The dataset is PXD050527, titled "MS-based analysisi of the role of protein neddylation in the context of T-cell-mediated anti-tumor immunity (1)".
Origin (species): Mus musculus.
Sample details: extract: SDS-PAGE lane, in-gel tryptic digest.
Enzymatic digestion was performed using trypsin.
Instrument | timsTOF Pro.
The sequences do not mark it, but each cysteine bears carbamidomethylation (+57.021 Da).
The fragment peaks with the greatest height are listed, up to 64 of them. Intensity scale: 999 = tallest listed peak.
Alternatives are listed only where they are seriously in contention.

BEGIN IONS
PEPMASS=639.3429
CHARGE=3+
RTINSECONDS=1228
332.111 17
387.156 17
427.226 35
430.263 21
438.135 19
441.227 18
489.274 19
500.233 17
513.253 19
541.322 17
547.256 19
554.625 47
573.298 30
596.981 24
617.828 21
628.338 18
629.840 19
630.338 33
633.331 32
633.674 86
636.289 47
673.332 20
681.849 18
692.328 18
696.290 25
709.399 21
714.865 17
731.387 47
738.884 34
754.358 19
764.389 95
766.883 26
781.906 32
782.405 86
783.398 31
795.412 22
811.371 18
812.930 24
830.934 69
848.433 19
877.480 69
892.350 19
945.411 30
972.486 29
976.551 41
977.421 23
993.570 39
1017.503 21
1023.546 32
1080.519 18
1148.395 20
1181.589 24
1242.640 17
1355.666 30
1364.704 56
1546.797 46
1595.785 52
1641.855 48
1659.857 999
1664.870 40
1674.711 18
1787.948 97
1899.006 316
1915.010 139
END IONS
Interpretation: QKPSLEEQVIKESDASK (confidence 90%)
Modifications: none
Molecular formula: C81H138N22O31
Mass error: +8.9 ppm
Cleavages seen: 8 of 16
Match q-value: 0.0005
Neutral mass: 1915.007 Da
Ion assignments: 332.111: int(ESD), 387.156: int(EEQ), 427.226: int(PSLE), 633.331: precursor-H2O³⁺, 633.674: precursor-NH3³⁺, 636.289: y(6), 673.332: y(12)-NH3²⁺, 681.849: y(12)²⁺, 764.389: y(7), 781.906: y(14)²⁺, 877.480: y(8), 976.551: y(9), 1641.855: y(15)-H2O, 1659.857: y(15), 1664.870: b(15)-H2O, 1787.948: y(16)